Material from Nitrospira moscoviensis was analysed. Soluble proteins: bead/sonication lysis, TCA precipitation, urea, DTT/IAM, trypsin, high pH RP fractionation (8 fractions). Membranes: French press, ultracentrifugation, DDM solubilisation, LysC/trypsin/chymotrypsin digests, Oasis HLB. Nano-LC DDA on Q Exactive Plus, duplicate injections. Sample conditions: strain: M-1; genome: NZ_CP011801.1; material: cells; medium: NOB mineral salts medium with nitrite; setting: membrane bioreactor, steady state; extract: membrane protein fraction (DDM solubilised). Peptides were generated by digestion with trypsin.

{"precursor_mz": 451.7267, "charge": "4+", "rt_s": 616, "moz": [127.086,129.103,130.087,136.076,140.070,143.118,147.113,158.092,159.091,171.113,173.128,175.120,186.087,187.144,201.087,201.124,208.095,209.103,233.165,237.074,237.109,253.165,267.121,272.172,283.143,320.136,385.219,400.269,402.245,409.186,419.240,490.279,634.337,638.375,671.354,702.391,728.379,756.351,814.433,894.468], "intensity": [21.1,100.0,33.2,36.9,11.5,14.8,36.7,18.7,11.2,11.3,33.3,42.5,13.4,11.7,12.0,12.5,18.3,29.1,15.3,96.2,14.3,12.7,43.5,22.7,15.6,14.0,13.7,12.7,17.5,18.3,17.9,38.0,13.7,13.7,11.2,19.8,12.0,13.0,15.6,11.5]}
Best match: HAEAAGMKNPHLDEGVK - 90%
Mods: none
Elemental formula: C76H122N24O25S
Intensity explained: 28%
Cleavages seen: 5 of 16
Measured neutral mass: 1802.878 Da
Assigned peaks: 129.10 (y(1)-18), 130.09 (y(1)-17), 147.11 (y(1)), 209.10 (b(2)), 320.14 (b(3)-18), 409.19 (b(4)), 634.34 (y(11)^2), 894.47 (y(8))